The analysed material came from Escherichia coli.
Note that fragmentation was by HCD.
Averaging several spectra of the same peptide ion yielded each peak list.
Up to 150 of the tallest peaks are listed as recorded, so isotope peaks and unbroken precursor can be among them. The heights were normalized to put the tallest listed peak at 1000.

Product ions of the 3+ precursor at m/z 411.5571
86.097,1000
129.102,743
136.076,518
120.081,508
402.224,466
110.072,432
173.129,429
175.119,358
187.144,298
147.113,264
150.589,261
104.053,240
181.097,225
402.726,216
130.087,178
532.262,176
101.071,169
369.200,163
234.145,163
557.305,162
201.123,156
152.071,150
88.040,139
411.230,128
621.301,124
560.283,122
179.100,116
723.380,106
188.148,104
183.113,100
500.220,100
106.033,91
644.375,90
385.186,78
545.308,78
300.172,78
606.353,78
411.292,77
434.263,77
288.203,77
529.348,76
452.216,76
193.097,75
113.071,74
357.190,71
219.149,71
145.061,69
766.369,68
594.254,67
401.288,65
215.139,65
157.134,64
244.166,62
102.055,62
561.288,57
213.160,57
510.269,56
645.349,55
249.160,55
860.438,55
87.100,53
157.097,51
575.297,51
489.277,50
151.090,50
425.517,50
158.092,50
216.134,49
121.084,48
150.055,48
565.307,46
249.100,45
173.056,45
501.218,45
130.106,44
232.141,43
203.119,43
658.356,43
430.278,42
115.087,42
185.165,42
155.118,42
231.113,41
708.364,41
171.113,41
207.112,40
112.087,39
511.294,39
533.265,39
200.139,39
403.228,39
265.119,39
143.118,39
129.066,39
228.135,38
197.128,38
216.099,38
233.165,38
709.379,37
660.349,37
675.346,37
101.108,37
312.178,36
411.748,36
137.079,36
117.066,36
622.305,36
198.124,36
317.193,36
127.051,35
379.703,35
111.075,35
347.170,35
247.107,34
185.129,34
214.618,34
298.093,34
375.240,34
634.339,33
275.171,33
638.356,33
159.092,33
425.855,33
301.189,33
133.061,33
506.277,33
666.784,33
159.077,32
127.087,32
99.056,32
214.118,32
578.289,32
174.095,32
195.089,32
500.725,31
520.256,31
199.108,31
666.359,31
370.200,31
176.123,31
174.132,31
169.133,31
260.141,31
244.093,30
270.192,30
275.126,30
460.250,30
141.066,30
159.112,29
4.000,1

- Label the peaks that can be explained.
  86.097 (imm. L/I), 136.076 (imm. Y), 110.072 (imm. H), 175.119 (y1), 104.053 (imm. M), 532.262 (y4), 101.071 (imm. Q), 369.200 (y3), 645.349 (y5), 860.438 (y7), 87.100 (imm. L/I iso1), 158.092 (y1-NH3), 112.087 (imm. R-NH3), 533.265 (y4 iso1), 101.108 (imm. K), 312.178 (y2), 137.079 (imm. Y iso1), 111.075 (imm. H iso1), 370.200 (y3 iso1), 176.123 (y1 iso1), 260.141 (b2)

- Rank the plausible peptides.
  - MKISQLYGHR (99%)

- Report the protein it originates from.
  Lipopolysaccharide heptosyltransferase 3 (waaQ, P25742), residues 99 to 108.

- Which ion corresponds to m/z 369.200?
  At m/z 369.200: y3, corresponding to the last 3 residues (GHR), charge 1+.